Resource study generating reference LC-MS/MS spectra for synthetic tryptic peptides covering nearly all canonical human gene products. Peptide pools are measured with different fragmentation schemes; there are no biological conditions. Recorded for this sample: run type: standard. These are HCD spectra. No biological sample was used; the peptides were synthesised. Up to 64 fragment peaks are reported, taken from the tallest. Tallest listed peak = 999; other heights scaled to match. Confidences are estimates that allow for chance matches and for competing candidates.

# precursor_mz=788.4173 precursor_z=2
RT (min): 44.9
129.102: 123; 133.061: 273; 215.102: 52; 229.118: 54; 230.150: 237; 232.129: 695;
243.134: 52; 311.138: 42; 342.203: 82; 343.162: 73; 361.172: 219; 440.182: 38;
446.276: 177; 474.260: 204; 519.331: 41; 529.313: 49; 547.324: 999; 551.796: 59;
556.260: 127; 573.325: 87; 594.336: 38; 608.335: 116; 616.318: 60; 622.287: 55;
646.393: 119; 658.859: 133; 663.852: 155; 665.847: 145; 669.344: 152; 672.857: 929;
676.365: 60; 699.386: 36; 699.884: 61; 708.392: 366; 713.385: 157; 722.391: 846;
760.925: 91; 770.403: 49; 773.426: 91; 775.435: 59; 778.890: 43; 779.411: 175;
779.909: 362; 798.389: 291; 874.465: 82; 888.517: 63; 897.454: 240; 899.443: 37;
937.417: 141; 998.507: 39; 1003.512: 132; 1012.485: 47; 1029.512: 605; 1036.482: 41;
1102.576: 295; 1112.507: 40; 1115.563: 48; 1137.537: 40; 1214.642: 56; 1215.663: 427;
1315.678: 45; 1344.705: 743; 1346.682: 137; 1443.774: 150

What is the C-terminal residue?
N = asparagine.

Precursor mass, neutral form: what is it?
In daltons, 1574.820, from (m/z − 1.00728) × 2.

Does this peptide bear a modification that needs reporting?
No, none to report.

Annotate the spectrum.
ion	m/z
y1	133.06
y2-17	215.10
EV internal	229.12
b2	230.15
y2	232.13
LE internal	243.13
EVL internal	342.20
y3-18	343.16
y3	361.17
KFGL internal	446.28
y4	474.26
a5	519.33
b5-18	529.31
b5	547.32
b10^2	551.80
PETEV internal	556.26
y5	573.33
b11^2	608.34
b12-18^2	663.85
PETEVL internal	669.34
b12^2	672.86
b13-18^2	713.39
b13^2	722.39
b7	773.43
p-18^2	779.41
p-17^2	779.91
b8	874.47
b9	1003.51
y9-17	1012.49
y9	1029.51
b10	1102.58
b11	1215.66
b12	1344.71
y12	1346.68
b13	1443.77

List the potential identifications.
TKFGLPETEVLEVN
Chance of being right: 99%
Probable second peptide in the scan: FYETVGQDFRWE (2+), giving b2 311.14, b3 440.18, y7 937.42, y8 1036.48, y9 1137.54